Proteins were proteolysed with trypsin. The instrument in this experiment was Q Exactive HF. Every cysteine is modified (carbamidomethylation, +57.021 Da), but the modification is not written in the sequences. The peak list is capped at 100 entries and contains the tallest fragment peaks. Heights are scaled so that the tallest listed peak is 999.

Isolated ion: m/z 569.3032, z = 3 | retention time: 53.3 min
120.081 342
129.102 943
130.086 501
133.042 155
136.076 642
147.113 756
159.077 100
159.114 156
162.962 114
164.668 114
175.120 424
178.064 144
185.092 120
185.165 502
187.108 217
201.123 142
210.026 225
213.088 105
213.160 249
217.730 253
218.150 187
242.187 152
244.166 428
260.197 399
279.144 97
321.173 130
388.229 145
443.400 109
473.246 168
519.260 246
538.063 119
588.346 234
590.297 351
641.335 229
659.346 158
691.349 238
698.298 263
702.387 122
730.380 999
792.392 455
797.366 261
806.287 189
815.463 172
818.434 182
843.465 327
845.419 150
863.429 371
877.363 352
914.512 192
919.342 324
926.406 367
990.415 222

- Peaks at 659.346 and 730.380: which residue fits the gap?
  The step is 71.034; alanine (A) has residue mass 71.037 and matches it.

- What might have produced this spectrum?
  * RSQTVSAIATTAMGSPK: 99%

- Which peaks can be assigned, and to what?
  147.113 y1
244.166 y2
519.260 y5
590.297 y6
691.349 y7
792.392 y8
863.429 y9
473.246 b4
659.346 b6
730.380 b7
843.465 b8
914.512 b9
129.102 y1-H2O
130.086 y1-NH3
845.419 y9-H2O
641.335 b6-H2O
321.173 b6-H2O++
702.387 a7

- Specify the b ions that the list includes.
  b4, b6, b7, b8 and b9.

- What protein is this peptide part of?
  Tenascin (TNC, P24821), residues 1698 to 1714.